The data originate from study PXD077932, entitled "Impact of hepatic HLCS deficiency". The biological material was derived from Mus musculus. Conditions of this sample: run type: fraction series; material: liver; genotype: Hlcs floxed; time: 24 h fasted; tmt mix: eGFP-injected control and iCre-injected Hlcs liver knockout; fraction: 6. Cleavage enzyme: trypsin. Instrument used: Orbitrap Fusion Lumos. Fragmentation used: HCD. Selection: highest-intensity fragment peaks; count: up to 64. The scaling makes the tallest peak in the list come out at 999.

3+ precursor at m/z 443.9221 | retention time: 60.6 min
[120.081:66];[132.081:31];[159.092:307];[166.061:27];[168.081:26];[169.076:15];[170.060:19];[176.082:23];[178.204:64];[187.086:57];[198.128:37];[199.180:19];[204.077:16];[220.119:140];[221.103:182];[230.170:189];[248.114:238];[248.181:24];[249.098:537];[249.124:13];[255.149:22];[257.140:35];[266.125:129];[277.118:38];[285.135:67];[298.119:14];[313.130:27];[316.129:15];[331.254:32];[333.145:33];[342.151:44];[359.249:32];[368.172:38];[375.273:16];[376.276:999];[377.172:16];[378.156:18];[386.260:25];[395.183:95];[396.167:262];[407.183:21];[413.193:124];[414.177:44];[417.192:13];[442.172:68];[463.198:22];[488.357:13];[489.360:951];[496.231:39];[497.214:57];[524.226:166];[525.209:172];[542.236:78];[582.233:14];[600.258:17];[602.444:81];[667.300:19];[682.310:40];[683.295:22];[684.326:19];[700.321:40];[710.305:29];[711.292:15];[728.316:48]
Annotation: 376.276 -> y1; 489.360 -> y2; 602.444 -> y3; 266.125 -> b2; 413.193 -> b3; 542.236 -> b4; 728.316 -> b5; 359.249 -> y1-17; 248.114 -> b2-18; 249.098 -> b2-17; 395.183 -> b3-18; 396.167 -> b3-17; 524.226 -> b4-18; 525.209 -> b4-17; 710.305 -> b5-18; 711.292 -> b5-17; 700.321 -> a5; 249.124 -> internal FE-28; 257.140 -> internal HF-28; 277.118 -> internal FE; 285.135 -> internal HF; 298.119 -> internal EW-18; 316.129 -> internal EW; 414.177 -> internal HFE; 463.198 -> internal FEW; 600.258 -> internal HFEW; 120.081 -> F immonium; 159.092 -> W immonium; 230.170 -> whole tag
Proposed sequence: QHFEWLLK[+229.1629]
ID confidence: 0.99
Also possible: none close
Modifications: a TMT 6/10/11-plex tag on K8 | Bond coverage: 6 of 7 | Protein: Prolyl endopeptidase (Prep, Q9QUR6) | Residues: 606-613 | Taxon: Mus musculus | Precursor neutral mass: 1328.744 Da | Residues the ladder does not order: Q1-H2